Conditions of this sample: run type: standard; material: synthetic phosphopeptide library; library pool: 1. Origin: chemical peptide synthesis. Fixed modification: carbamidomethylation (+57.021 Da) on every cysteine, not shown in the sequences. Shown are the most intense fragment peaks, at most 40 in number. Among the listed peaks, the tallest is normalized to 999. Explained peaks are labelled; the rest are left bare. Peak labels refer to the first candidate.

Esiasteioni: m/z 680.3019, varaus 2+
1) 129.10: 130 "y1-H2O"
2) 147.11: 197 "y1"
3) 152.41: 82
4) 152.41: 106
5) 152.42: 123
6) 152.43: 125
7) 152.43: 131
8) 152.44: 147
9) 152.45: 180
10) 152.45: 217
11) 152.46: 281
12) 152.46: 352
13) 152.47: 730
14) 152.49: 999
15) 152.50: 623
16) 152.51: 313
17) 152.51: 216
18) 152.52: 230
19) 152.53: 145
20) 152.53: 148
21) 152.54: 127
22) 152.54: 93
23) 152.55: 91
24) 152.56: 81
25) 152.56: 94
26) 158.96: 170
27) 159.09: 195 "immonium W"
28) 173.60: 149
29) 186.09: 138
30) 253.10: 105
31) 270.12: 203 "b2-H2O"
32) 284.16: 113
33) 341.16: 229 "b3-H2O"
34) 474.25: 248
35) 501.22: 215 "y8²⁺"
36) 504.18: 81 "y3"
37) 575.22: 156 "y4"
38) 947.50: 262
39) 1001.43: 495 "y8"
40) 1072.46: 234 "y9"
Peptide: WTAPESLAY(+79.97)NK
How sure: confident, 99%
Formula: C59H87N14O21P
Calculated monoisotopic mass: 1358.5908 Da
Matched intensity: 24%
Bonds covered: 5 of 10
Precursor neutral mass: 1358.589 Da